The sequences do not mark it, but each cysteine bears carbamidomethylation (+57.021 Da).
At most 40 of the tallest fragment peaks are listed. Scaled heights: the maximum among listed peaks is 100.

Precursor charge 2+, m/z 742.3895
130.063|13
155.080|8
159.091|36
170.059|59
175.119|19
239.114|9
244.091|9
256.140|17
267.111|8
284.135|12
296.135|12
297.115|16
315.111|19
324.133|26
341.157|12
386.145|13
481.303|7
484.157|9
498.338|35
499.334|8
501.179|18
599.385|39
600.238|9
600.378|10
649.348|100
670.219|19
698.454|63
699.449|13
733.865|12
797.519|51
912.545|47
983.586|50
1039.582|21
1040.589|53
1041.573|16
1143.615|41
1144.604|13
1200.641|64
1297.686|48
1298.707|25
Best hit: WPGCADVVTPILR (99%)
Molecular formula: C67H106N18O18S
Theoretical neutral mass: 1482.7653 Da
Mass error: -0.6 ppm
Explained intensity: 66%
Bond coverage: 10 of 12
Precursor neutral mass: 1482.764 Da
Peak assignments:
155.08 int(PG)
159.09 W immonium
175.12 y1
256.14 a2
284.14 b2
315.11 int(PGC)
341.16 b3
386.15 int(PGCA)
498.34 y4
599.39 y5
600.24 int(PGCADV)
649.35 y12 2+
698.45 y6
733.87 prec-NH3 2+
797.52 y7
912.55 y8
983.59 y9
1143.62 y10
1200.64 y11
1297.69 y12

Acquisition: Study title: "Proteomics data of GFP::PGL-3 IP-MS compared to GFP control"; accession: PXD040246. The sample was sourced from Caenorhabditis elegans. Conditions of this sample: material: embryos; treatment: heat stress (26 °C); extract: GFP-Trap immunoprecipitation. The enzyme used for digestion was trypsin. Acquisition: HCD on Orbitrap Exploris 480.